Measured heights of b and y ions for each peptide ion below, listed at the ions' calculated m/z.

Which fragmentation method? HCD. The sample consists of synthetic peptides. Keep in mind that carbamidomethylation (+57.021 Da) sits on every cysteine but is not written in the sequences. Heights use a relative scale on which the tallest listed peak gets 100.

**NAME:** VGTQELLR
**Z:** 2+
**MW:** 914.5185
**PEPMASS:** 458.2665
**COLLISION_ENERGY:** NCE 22
m/z | I (%) | Ion
816.4574 | 100.0 | y7
380.2216 | 62.9 | y6 2+
530.3297 | 59.5 | y4
658.3882 | 48.3 | y5
759.4359 | 37.3 | y6
401.2871 | 27.2 | y3
175.1190 | 20.5 | y1
157.0972 | 18.6 | b2
288.2030 | 15.4 | y2
258.1448 | 15.1 | b3
329.6978 | 11.6 | y5 2+
408.7323 | 8.7 | y7 2+
741.4141 | 6.9 | b7
386.2034 | 6.4 | b4
515.2460 | 4.7 | b5
628.3301 | 1.8 | b6
END

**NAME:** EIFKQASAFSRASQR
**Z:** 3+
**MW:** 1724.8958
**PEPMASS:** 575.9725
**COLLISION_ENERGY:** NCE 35
m/z | I (%) | Ion
604.8102 | 100.0 | y11 2+
742.3918 | 65.0 | y13 2+
668.8541 | 50.0 | b12 2+
668.8577 | 50.0 | y12 2+
540.7809 | 49.3 | y10 2+
505.2623 | 15.6 | y9 2+
175.1190 | 13.7 | y1
243.1339 | 12.2 | b2
461.2467 | 6.8 | y4
461.7463 | 3.6 | y8 2+
426.2278 | 2.9 | y7 2+
390.2024 | 2.2 | b3
390.2096 | 2.2 | y3
646.3559 | 1.3 | b5
798.9339 | 1.2 | y14 2+
303.1775 | 1.1 | y2
352.6935 | 1.0 | y6 2+
712.3701 | 0.8 | b13 2+
804.4250 | 0.7 | b7
518.2973 | 0.7 | b4
1080.5544 | 0.6 | y10
704.3798 | 0.6 | y6
633.3355 | 0.6 | b11 2+
617.3478 | 0.5 | y5
776.3994 | 0.5 | b14 2+
END

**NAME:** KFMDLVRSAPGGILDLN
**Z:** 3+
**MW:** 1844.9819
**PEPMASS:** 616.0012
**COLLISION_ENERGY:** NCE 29
m/z | I (%) | Ion
800.9294 | 100.0 | b15 2+
686.8739 | 56.9 | b13 2+
133.0608 | 43.8 | y1
630.3319 | 26.4 | b12 2+
857.4714 | 16.3 | b16 2+
743.4160 | 13.1 | b14 2+
246.1448 | 10.8 | y2
1048.5608 | 6.1 | b9
524.7841 | 3.8 | b9 2+
276.1707 | 2.5 | b2
522.2381 | 2.4 | b4
601.8212 | 2.4 | b11 2+
361.1718 | 1.9 | y3
734.3906 | 1.8 | b6
573.3104 | 1.5 | b10 2+
1259.6565 | 1.5 | b12
635.3221 | 1.4 | b5
1372.7406 | 1.1 | b13
407.2112 | 0.9 | b3
474.2558 | 0.9 | y4
798.4356 | 0.9 | y8
890.4917 | 0.8 | b7
977.5237 | 0.6 | b8
489.2655 | 0.3 | b8 2+
END

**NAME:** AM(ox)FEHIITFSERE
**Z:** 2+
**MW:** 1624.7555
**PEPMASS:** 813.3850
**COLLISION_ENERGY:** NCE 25
m/z | I (%) | Ion
881.4363 | 100.0 | y7
768.3522 | 71.1 | y6
704.3488 | 55.0 | y11 2+
745.3338 | 50.2 | b6
994.5204 | 45.1 | y8
1131.5793 | 41.3 | y9
632.2497 | 36.4 | b5
858.4178 | 32.8 | b7
566.2933 | 31.7 | y9 2+
219.0798 | 24.9 | b2
667.3046 | 22.8 | y5
520.2361 | 21.5 | y4
777.8665 | 15.8 | y12 2+
739.8585 | 14.8 | b12 2+
495.1908 | 14.6 | b4
366.1482 | 14.1 | b3
630.8146 | 13.9 | y10 2+
304.1616 | 12.5 | y2
1407.6903 | 11.3 | y11
1260.6219 | 9.8 | y10
959.4655 | 9.4 | b8
433.2041 | 6.0 | y3
1106.5339 | 4.6 | b9
148.0604 | 3.8 | y1
END

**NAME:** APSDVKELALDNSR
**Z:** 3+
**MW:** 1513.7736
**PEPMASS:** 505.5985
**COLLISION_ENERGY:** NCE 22
m/z | I (%) | Ion
673.8492 | 100.0 | y12 2+
491.2209 | 38.2 | y4
604.3049 | 31.2 | y5
722.3755 | 20.9 | y13 2+
169.0972 | 18.6 | b2
675.3420 | 15.6 | y6
456.2453 | 12.7 | b9 2+
420.7267 | 12.5 | b8 2+
572.8196 | 12.0 | y10 2+
302.6561 | 11.8 | y5 2+
911.4833 | 9.3 | b9
630.3331 | 9.2 | y11 2+
470.2245 | 8.5 | b5
512.7873 | 8.5 | b10 2+
376.1939 | 7.4 | y3
570.3008 | 4.8 | b11 2+
523.2855 | 4.6 | y9 2+
338.1747 | 4.1 | y6 2+
840.4462 | 4.1 | b8
371.1561 | 3.7 | b4
788.4261 | 3.0 | y7
727.3621 | 2.7 | b7
256.1292 | 2.2 | b3
598.3195 | 2.2 | b6
917.4687 | 1.9 | y8
364.1847 | 1.7 | b7 2+
394.7167 | 1.4 | y7 2+
262.1510 | 1.4 | y2
246.1141 | 1.2 | y4 2+
459.2380 | 0.9 | y8 2+
1024.5674 | 0.7 | b10
175.1190 | 0.5 | y1
END

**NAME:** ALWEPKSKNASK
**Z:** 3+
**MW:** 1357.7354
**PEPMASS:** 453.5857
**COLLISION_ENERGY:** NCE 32
m/z | I (%) | Ion
430.2534 | 100.0 | y8 2+
859.4996 | 87.0 | y8
634.3519 | 40.4 | y6
587.8144 | 31.7 | y10 2+
185.1284 | 18.2 | b2
147.1128 | 16.4 | y1
762.4468 | 15.6 | y7
419.2249 | 12.0 | y4
234.1448 | 11.6 | y2
381.7271 | 7.8 | y7 2+
547.3198 | 6.4 | y5
644.3564 | 6.1 | y11 2+
305.1819 | 5.7 | y3
988.5422 | 5.1 | y9
494.7747 | 4.3 | y9 2+
371.2078 | 2.8 | b3
317.6796 | 0.7 | y6 2+
END

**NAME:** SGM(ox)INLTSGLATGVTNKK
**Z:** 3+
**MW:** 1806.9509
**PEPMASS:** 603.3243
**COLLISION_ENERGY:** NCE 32
m/z | I (%) | Ion
747.4359 | 100.0 | y7
292.0962 | 92.2 | b3
646.3882 | 90.4 | y6
818.4730 | 90.0 | y8
702.3963 | 75.3 | y14 2+
588.8328 | 54.2 | y12 2+
758.9383 | 47.8 | y15 2+
490.2984 | 40.3 | y4
1075.6106 | 38.6 | y11
645.3748 | 35.5 | y13 2+
1176.6583 | 30.8 | y12
988.5786 | 28.8 | y10
374.2216 | 25.1 | y7 2+
538.3090 | 22.1 | y11 2+
877.4084 | 20.7 | b9
147.1128 | 18.7 | y1
409.7402 | 18.5 | y8 2+
931.5571 | 13.6 | y9
632.3073 | 13.0 | b6
494.7929 | 13.0 | y10 2+
389.2507 | 11.9 | y3
145.0608 | 11.9 | b2
832.4560 | 11.0 | y16 2+
405.1802 | 10.4 | b4
275.2078 | 9.9 | y2
466.2822 | 9.3 | y9 2+
323.6978 | 8.6 | y6 2+
1289.7423 | 4.8 | y13
519.2231 | 4.8 | b5
733.3549 | 4.4 | b7
END

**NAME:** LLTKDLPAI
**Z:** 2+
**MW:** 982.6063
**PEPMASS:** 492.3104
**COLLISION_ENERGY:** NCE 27
m/z | I (%) | Ion
757.4454 | 100.0 | y7
852.5189 | 54.8 | b8
132.1019 | 52.3 | y1
684.4291 | 51.0 | b6
300.1918 | 35.4 | y3
227.1754 | 35.0 | b2
870.5295 | 18.1 | y8
391.2445 | 15.8 | b7 2+
571.3450 | 13.6 | b5
656.3978 | 8.4 | y6
413.2758 | 6.4 | y4
426.7631 | 5.6 | b8 2+
203.1390 | 5.2 | y2
781.4818 | 3.3 | b7
328.2231 | 2.5 | b3
435.7684 | 2.0 | y8 2+
342.7182 | 1.9 | b6 2+
456.3181 | 1.1 | b4
528.3028 | 1.1 | y5
END

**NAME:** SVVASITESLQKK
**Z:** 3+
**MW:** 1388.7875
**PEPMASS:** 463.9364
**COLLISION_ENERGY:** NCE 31
m/z | I (%) | Ion
833.4727 | 100.0 | y7
552.8166 | 84.0 | y10 2+
602.3508 | 83.7 | y11 2+
187.1077 | 70.2 | b2
517.2980 | 64.8 | y9 2+
1033.5887 | 37.4 | y9
603.3824 | 35.1 | y5
732.4250 | 31.0 | y6
417.2400 | 20.3 | y7 2+
473.7820 | 17.7 | y8 2+
147.1128 | 17.2 | y1
946.5568 | 14.9 | y8
275.2078 | 11.8 | y2
1104.6259 | 10.8 | y10
286.1761 | 9.6 | b3
403.2664 | 7.2 | y3
516.3504 | 5.6 | y4
357.2133 | 2.4 | b4
366.7162 | 1.4 | y6 2+
622.3483 | 1.2 | b12 2+
END

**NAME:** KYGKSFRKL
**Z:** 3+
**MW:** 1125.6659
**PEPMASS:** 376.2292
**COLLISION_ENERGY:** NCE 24
m/z | I (%) | Ion
499.7927 | 100.0 | y8 2+
418.2610 | 22.4 | y7 2+
650.3984 | 13.7 | y5
434.2454 | 5.8 | b7 2+
563.3664 | 4.6 | y4
389.7503 | 4.0 | y6 2+
325.7029 | 3.5 | y5 2+
835.5148 | 3.4 | y7
477.2820 | 3.1 | b4
416.2980 | 3.1 | y3
498.2929 | 2.7 | b8 2+
349.1870 | 1.9 | b3
260.1969 | 1.8 | y2
END

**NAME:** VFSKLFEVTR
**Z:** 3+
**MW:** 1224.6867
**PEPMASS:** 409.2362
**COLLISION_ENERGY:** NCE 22
m/z | I (%) | Ion
563.8164 | 100.0 | y9 2+
490.2822 | 74.4 | y8 2+
764.4301 | 15.3 | y6
651.3461 | 12.6 | y5
247.1441 | 7.2 | b2
446.7662 | 7.0 | y7 2+
504.2776 | 6.8 | y4
375.2350 | 5.7 | y3
276.1666 | 3.0 | y2
851.4662 | 1.2 | b7
892.5251 | 1.0 | y7
175.1190 | 0.9 | y1
326.1767 | 0.9 | y5 2+
426.2367 | 0.6 | b7 2+
575.3552 | 0.6 | b5
361.7154 | 0.4 | b6 2+
722.4236 | 0.4 | b6
188.1212 | 0.4 | y3 2+
979.5571 | 0.3 | y8
462.2711 | 0.1 | b4
382.7187 | 0.1 | y6 2+
334.1761 | 0.1 | b3
END

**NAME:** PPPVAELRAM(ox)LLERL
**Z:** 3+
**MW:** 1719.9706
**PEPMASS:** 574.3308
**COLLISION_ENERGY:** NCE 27
m/z | I (%) | Ion
763.9398 | 100.0 | y13 2+
812.4662 | 28.5 | y14 2+
565.8394 | 27.4 | y9 2+
195.1128 | 26.5 | b2
665.8792 | 18.5 | y11 2+
715.4134 | 9.4 | y12 2+
591.3137 | 8.7 | b6
630.3607 | 3.5 | y10 2+
288.2030 | 2.9 | y2
391.2340 | 2.5 | b4
132.1019 | 1.9 | y1
643.4138 | 1.7 | y5
530.3297 | 1.6 | y4
509.2973 | 1.6 | y8 2+
717.3947 | 1.3 | b13 2+
462.2711 | 1.0 | b5
END

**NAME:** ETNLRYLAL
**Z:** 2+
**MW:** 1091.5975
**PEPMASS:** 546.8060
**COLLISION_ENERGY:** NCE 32
m/z | I (%) | Ion
132.1019 | 100.0 | y1
862.5145 | 84.1 | y7
203.1390 | 60.1 | y2
961.5101 | 57.8 | b8
890.4730 | 41.5 | b7
777.3890 | 33.4 | b6
635.3875 | 26.2 | y5
614.3256 | 22.3 | b5
748.4716 | 22.3 | y6
231.0975 | 9.3 | b2
963.5622 | 8.1 | y8
END